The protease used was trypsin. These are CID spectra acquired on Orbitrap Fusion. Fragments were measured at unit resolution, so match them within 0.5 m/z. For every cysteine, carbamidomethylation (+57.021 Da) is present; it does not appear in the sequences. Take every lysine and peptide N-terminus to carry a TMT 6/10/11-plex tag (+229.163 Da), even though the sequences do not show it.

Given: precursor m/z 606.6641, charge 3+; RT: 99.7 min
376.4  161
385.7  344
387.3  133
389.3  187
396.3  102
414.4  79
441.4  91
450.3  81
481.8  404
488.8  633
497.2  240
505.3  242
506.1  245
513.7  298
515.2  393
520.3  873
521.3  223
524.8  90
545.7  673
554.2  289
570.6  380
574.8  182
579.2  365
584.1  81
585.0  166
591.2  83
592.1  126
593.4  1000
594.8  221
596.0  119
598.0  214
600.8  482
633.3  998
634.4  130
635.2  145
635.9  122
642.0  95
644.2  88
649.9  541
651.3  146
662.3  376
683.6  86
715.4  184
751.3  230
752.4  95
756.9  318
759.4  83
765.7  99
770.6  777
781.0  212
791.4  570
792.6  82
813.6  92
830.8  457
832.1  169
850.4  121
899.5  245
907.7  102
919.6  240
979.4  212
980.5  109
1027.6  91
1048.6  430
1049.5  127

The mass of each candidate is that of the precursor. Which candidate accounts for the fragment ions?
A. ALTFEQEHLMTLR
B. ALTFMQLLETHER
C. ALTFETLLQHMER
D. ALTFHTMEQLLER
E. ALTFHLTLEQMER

A fits best. Ion matches (b and y): 20 for A, 7 for B, 8 for C, 6 for D and 5 for E.

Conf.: 0.99
Annotated peaks: 385.7 [y6++] | 389.3 [y3] | 396.3 [b2-H2O or b5++] | 414.4 [b2] | 450.3 [y7++] | 515.2 [b3] | 520.3 [y4] | 521.3 [y4 13C] | 524.8 [b7++] | 579.2 [y9++] | 593.4 [b8++] | 600.8 [p-H2O+++] | 633.3 [y5] | 634.4 [y5 13C] | 649.9 [b9++] | 662.3 [b4] | 715.4 [b10++] | 759.4 [y12++] | 770.6 [y6] | 791.4 [b5] | 792.6 [b5 13C] | 899.5 [y7] | 919.6 [b6] | 1027.6 [y8] | 1048.6 [b7] | 1049.5 [b7 13C]